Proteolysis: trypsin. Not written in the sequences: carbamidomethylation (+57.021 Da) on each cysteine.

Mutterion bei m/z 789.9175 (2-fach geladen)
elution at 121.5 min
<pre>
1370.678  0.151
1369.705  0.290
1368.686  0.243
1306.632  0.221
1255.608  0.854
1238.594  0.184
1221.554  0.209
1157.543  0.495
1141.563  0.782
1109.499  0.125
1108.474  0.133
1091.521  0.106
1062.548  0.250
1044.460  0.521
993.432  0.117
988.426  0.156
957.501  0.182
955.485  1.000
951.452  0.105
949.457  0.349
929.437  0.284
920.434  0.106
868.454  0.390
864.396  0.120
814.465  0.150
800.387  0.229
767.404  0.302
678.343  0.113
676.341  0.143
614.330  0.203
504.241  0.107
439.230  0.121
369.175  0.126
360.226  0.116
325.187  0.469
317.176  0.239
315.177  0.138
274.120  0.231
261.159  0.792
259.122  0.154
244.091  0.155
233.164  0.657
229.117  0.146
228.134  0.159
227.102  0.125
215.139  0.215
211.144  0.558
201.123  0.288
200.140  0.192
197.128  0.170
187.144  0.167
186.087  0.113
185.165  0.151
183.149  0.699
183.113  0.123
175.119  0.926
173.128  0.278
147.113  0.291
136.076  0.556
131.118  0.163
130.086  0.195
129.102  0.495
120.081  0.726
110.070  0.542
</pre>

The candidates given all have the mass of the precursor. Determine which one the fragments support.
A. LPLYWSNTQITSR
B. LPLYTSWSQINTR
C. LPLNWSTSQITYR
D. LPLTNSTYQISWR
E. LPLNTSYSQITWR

Choose C, LPLNWSTSQITYR. Matches (b and y ions) = 4 for A, 4 for B, 9 for C, 4 for D and 5 for E.

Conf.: 99%
Labelled peaks:
955.485	y8
175.119	y1
1255.608	y10
1141.563	y9
183.149	a2
211.144	b2
136.076	imm. Y
325.187	PLN internal
868.454	y7
767.404	y6
1368.686	y11
676.341	y11-NH3^2
439.230	y3